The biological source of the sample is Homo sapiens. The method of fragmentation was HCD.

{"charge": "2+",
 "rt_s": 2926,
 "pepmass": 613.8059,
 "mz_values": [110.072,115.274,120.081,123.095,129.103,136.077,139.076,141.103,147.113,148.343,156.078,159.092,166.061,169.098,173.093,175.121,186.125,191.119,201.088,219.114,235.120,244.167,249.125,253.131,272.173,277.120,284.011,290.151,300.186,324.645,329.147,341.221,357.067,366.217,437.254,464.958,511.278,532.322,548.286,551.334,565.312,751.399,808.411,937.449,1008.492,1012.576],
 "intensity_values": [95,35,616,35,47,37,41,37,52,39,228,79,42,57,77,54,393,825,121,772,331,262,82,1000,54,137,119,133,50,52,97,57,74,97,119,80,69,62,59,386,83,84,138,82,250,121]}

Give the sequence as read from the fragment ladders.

Given a precursor m/z of 613.8059 and a charge of 2+, the neutral mass equals 1225.597 Da.

The y-ion series, read from the C-terminus, with a start of 19.018 (water plus a proton):
y1 156.078: +137.060 = H
y2 253.131: +97.053 = P
y3 366.217: +113.086 = L/I
y4 437.254: +71.037 = A
y5 565.312: +128.058 = Q
y6 751.399: +186.087 = W
y7 808.411: +57.012 = G
y8 937.449: +129.038 = E
y9 1008.492: +71.043 = A
The whole peptide (MH+) lies 218.11 above the last y ion, matching perhaps A + F (order unknown)

b series, N-terminal end first, starting from the mass of a proton (1.007):
b2 219.114: +218.107 = perhaps A + F (order unknown)
b3 290.151: +71.037 = A

What the steps support is <218.107>AEGWQALPH; they leave the rest open. Each L may be isoleucine.

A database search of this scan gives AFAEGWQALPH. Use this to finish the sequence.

AF weighs 218.106, for the gap of 218.107.
Calculated mass 1225.588 Da; observed 1225.597 Da.

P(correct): 0.99
Fragment assignments:
H immonium: 110.07
F immonium: 120.08
y1: 156.08
W immonium: 159.09
int(AE-CO): 173.09
a2: 191.12
int(AE): 201.09
b2: 219.11
y2-H2O: 235.12
y2: 253.13
b3: 290.15
y3: 366.22
y4: 437.25
y5-NH3: 548.29
y5: 565.31
y6: 751.40
y7: 808.41
y8: 937.45
y9: 1008.49